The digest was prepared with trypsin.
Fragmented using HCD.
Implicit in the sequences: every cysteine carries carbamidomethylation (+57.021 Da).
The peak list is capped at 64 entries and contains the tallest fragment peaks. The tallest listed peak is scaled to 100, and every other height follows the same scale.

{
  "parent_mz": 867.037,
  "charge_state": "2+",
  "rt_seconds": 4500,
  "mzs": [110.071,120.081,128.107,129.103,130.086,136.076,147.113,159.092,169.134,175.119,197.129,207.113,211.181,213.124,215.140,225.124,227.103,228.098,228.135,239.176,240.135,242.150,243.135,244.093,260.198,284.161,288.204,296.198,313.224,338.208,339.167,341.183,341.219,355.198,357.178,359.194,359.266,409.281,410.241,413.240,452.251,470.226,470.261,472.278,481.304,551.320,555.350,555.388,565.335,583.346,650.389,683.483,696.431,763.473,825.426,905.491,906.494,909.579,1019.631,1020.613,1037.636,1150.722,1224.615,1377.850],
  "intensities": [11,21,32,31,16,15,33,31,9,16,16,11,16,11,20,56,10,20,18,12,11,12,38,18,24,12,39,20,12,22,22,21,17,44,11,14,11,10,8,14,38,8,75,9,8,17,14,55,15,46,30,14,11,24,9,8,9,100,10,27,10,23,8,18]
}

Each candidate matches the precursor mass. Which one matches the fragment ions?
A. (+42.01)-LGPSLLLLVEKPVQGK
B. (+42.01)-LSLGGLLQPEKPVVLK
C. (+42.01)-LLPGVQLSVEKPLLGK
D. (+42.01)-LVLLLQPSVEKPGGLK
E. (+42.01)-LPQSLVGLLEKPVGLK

Candidate B, (+42.01)-LSLGGLLQPEKPVVLK. Count the b and y ions that match: 2 for A, 14 for B, 3 for C, 2 for D and 2 for E.

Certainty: near certain, 99%
Explained peaks: 909.579 y8+; 470.261 b5+; 225.124 b2-H2O+; 555.388 y5+; 583.346 b6+; 355.198 int. PEK; 243.135 b2+; 452.251 b5-H2O+; 147.113 y1+; 128.107 a1+; 129.103 y1-H2O+; 650.389 int. PEKPVV; 1020.613 y9-NH3+; 260.198 y2+; 1150.722 y10+; 338.208 b3-H2O+; 296.198 int. PVV; 215.140 a2+; 1377.850 y13+; 228.135 int. LGG; 341.219 int. LGGL; 551.320 int. PEKPV; 130.086 y1-NH3+; 197.129 int. PV; 565.335 b6-H2O+; 683.483 y6+; 555.350 a6+; 413.240 b4+; 242.150 int. LQ; 696.431 b7+; 359.266 y3+; 409.281 int. PVVL; 1037.636 y9+; 1019.631 y9-H2O+; 227.103 int. PE; 169.134 int. PV-CO